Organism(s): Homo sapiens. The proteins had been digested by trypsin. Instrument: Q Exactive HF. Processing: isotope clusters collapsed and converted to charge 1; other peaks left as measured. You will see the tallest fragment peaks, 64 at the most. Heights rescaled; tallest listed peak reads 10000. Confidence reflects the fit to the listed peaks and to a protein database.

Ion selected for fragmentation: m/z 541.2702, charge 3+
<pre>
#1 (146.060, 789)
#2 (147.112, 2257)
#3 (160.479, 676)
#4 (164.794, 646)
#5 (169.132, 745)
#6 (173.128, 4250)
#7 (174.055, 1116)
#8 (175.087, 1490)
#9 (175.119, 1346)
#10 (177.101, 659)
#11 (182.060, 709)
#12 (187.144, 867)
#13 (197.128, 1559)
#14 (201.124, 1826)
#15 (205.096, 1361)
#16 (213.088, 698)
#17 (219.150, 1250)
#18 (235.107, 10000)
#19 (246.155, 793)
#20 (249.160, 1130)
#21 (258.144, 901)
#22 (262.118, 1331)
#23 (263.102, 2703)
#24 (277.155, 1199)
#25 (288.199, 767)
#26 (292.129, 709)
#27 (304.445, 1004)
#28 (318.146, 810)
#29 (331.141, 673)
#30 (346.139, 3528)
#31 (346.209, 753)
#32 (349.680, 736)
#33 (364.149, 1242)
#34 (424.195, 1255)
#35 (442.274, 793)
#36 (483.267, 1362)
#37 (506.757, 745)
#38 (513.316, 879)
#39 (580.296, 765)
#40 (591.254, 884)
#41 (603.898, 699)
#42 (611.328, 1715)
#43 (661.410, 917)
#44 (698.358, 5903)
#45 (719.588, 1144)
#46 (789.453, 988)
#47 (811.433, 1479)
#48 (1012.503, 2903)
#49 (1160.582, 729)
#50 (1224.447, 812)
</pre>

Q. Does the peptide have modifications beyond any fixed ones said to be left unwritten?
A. Nope.

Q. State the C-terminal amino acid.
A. K (lysine).

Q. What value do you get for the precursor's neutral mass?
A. It comes to 1620.789 Da, via (m/z − 1.00728) × 3.

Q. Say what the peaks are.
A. 147.112 = y1 | 173.128 = internal-TV-28 | 177.101 = internal-FG-28 | 201.124 = internal-TV | 205.096 = internal-FG | 235.107 = a2 | 258.144 = y2-17 | 262.118 = internal-FGG | 263.102 = b2 | 346.139 = b3-18 | 346.209 = y3 | 349.680 = y7^2+ | 364.149 = b3 | 483.267 = y4 | 506.757 = y11^2+ | 580.296 = y12^2+ | 611.328 = y6 | 698.358 = y7 | 811.433 = y8 | 1012.503 = y11

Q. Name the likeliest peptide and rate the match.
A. {"DFTVFGGSLSGAHAQK": 0.99}

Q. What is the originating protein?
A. Propionyl-CoA carboxylase beta chain, mitochondrial (PCCB, P05166), residues 125 to 140.

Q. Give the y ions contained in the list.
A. y1, y3, y4, y6, y7, y8, y11 and y12.

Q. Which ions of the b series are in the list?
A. b2 and b3.